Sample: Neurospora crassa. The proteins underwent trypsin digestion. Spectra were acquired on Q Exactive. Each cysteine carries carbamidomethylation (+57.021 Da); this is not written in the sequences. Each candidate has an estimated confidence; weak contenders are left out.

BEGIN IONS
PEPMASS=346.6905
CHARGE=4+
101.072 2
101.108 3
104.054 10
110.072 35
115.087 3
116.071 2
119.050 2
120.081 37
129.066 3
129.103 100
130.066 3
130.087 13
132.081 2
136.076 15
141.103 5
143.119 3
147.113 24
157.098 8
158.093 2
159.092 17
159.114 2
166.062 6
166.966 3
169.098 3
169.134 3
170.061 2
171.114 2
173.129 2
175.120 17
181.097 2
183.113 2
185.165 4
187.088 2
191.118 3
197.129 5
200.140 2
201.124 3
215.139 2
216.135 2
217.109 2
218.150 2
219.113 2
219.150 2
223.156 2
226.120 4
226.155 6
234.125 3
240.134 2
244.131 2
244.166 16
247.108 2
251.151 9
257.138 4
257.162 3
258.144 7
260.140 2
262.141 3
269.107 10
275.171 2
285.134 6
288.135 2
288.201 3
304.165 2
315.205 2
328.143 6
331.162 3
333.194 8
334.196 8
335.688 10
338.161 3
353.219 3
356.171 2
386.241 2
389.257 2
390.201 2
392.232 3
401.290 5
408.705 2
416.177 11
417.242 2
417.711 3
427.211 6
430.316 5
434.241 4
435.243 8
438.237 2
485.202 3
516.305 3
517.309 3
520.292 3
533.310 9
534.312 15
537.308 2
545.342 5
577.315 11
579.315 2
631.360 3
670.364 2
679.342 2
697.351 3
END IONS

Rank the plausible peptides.
KSDGNVIHFAAPK
Match confidence: 99%
Close rivals: none close

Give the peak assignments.
y1 (147.113), y2 (244.166), y3 (315.205), y4 (386.241), y5 (533.310), y6 (670.364), y6^2 (335.688), y7^2 (392.232), b2 (216.135), b3 (331.162), y1-H2O (129.103), y1-NH3 (130.087), y2-H2O (226.155), b5-NH3 (485.202), b7-NH3 (697.351), b8-NH3^2 (417.711), a1 (101.108), AAP internal (240.134), HFA internal (356.171), HFAA internal (427.211), imm H (110.072), imm F (120.081)

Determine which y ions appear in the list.
y1, y2, y3, y4, y5, y6 and y7.

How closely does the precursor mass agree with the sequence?
Error +1.6 ppm vs. calculated m/z 346.6899.